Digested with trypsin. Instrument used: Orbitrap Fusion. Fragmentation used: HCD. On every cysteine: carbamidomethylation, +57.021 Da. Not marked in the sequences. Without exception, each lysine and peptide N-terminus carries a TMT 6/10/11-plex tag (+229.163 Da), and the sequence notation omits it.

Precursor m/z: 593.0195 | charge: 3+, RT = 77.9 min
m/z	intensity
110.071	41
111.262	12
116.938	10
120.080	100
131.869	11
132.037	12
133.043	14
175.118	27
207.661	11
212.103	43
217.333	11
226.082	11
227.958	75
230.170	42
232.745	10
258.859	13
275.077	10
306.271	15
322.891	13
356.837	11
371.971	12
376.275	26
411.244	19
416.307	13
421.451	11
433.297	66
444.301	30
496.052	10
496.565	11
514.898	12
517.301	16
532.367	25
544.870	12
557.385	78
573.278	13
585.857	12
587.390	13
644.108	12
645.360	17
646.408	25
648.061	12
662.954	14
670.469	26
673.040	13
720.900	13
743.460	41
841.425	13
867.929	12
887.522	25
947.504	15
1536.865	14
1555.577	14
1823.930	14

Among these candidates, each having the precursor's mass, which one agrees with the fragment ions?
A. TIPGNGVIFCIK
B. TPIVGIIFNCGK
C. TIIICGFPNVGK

It is C, TIIICGFPNVGK. Counting the matched b and y ions gives 2 for A, 2 for B and 9 for C.

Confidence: firm
Labelled peaks: 376.28: y1 | 433.30: y2 | 532.37: y3 | 646.41: y4 | 743.46: y5 | 444.30: b2 | 557.39: b3 | 670.47: b4 | 887.52: b6 | 416.31: a2 | 120.08: imm(F) | 133.04: imm(C(cam)) | 230.17: whole tag